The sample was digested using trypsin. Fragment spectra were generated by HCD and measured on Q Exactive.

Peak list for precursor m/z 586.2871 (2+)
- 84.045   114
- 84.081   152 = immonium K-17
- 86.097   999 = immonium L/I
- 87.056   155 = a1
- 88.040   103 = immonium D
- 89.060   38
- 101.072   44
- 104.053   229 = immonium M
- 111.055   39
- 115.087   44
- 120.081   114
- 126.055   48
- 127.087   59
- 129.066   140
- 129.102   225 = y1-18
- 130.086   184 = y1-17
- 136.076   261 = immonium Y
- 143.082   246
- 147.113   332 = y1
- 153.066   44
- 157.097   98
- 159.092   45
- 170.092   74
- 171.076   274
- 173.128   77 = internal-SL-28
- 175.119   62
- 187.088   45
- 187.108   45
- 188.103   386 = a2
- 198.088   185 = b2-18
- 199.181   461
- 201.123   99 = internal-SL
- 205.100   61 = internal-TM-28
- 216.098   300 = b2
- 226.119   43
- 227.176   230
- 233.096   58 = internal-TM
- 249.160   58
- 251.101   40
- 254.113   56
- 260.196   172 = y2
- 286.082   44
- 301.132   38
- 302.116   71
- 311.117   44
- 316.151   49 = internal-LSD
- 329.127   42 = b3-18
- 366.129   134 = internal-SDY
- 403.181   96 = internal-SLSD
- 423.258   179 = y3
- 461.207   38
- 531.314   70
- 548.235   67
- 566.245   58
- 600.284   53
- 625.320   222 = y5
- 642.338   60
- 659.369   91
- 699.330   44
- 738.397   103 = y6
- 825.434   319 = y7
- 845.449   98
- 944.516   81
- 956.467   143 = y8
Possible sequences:
* NTMSLSDYLK - near certain
Elemental formula: C50H82N12O18S | Error: +0.5 ppm | Bonds covered: 7 of 9 | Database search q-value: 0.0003 | Observed mass: 1170.560 Da | Residues the ladder does not order: N1-T2, S6-D7